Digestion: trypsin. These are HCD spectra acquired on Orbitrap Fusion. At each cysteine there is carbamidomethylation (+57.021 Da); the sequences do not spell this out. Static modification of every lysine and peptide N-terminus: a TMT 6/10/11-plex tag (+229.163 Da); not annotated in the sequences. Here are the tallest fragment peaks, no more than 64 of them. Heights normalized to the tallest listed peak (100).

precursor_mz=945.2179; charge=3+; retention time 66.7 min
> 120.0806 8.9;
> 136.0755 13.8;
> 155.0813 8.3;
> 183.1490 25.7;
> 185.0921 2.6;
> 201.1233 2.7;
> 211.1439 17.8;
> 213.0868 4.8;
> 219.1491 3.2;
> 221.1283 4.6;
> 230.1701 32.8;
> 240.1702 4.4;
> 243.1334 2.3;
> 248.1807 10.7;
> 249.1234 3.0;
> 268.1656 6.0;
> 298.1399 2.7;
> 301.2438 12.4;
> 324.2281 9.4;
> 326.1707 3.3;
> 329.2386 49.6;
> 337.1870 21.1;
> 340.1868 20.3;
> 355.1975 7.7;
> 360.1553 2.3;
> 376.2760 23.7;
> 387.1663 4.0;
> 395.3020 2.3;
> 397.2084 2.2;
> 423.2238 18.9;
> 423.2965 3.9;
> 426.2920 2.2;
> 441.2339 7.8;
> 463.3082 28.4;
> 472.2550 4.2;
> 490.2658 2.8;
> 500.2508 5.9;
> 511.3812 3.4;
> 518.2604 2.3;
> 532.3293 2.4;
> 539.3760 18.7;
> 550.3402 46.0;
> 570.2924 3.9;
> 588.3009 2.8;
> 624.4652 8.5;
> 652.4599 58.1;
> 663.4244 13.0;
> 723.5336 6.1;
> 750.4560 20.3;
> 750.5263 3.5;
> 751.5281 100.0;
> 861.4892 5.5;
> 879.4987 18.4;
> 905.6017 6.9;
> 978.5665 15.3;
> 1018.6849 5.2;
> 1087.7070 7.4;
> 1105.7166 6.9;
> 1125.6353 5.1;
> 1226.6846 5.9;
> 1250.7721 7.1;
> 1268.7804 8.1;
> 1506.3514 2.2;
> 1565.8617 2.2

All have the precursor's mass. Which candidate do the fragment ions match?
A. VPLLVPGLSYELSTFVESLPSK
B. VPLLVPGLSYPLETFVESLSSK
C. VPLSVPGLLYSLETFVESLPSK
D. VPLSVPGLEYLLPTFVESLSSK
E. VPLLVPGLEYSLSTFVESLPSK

B = VPLLVPGLSYPLETFVESLSSK. b and y ion matches: 12 for A, 19 for B, 8 for C, 12 for D and 9 for E.

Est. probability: 99%
Identified fragments:
| m/z | ion |
|---|---|
| 120.08 | immonium F |
| 136.08 | immonium Y |
| 155.08 | internal-PG |
| 183.15 | internal-PL-28 |
| 201.12 | internal-LS |
| 211.14 | internal-PL |
| 221.13 | internal-TF-28 |
| 230.17 | tag ion |
| 243.13 | internal-LE |
| 249.12 | internal-TF |
| 268.17 | internal-PGL |
| 301.24 | a1 |
| 324.23 | internal-PLL |
| 329.24 | b1 |
| 340.19 | internal-PLE |
| 355.20 | internal-PGLS |
| 376.28 | y1 |
| 423.30 | internal-PLLV |
| 426.29 | b2 |
| 441.23 | internal-PLET |
| 463.31 | y2 |
| 511.38 | a3 |
| 518.26 | internal-PGLSY |
| 532.33 | y3-18 |
| 539.38 | b3 |
| 550.34 | y3 |
| 588.30 | internal-PLETF |
| 624.47 | a4 |
| 652.46 | b4 |
| 663.42 | y4 |
| 723.53 | a5 |
| 750.46 | y5 |
| 751.53 | b5 |
| 861.49 | y6-18 |
| 879.50 | y6 |
| 905.60 | b7 |
| 978.57 | y7 |
| 1018.68 | b8 |
| 1087.71 | b9-18 |
| 1105.72 | b9 |
| 1125.64 | y8 |
| 1226.68 | y9 |
| 1250.77 | b10-18 |
| 1268.78 | b10 |
| 1565.86 | y12 |